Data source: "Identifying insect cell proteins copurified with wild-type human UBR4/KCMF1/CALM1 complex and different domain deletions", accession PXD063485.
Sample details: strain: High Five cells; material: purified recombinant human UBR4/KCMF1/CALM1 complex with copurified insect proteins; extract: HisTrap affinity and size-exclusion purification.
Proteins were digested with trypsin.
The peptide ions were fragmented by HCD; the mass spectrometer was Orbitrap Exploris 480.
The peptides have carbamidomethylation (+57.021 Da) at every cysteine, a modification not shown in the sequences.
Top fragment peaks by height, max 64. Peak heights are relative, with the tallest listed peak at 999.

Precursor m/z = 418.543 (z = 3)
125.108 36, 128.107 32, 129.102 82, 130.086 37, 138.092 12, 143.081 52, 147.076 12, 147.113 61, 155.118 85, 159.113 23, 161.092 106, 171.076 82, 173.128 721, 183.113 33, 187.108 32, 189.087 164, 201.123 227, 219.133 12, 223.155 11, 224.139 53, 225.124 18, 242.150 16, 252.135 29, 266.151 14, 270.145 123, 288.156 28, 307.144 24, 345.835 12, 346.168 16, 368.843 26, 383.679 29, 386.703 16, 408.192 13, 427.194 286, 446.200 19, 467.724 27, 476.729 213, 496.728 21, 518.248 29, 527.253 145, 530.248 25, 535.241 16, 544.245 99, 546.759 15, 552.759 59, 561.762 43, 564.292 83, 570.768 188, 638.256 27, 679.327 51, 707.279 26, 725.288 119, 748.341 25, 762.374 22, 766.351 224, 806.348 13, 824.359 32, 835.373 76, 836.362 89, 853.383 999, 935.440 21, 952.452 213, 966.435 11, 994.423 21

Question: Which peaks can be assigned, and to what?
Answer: y1 +K = 147.113 | y2 +C = 307.144 | y3 +T = 408.192 | y4 +R = 564.292 | y6 +SD = 766.351 | y6(2+) = 383.679 | y7 +S = 853.383 | y7(2+) = 427.194 | y8 +V = 952.452 | y8(2+) = 476.729 | y9(2+) +T = 527.253 | y10(2+) +S = 570.768 | b2 +LS = 201.123 | y1-H2O = 129.102 | y1-NH3 = 130.086 | y6-H2O = 748.341 | y7-H2O = 835.373 | y7-NH3 = 836.362 | y8-H2O(2+) = 467.724 | y9-H2O(2+) = 518.248 | y10-H2O(2+) = 561.762 | b2-H2O = 183.113 | a2 = 173.128 | int. VS-CO = 159.113 | int. ST-CO = 161.092 | int. ST-H2O = 171.076 | int. VS = 187.108 | int. ST = 189.087 | int. STV-H2O = 270.145 | int. STV = 288.156 | int. SSDR = 446.200

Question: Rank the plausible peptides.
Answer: LSTVSSDRTCK
Probability correct: 0.99

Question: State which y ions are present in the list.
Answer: y1, y2, y3, y4, y6, y7, y8, y9 and y10.

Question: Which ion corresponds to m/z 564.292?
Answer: m/z: 564.292 | Ion: y4 | Description: the last 4 residues (RTCK), charge 1+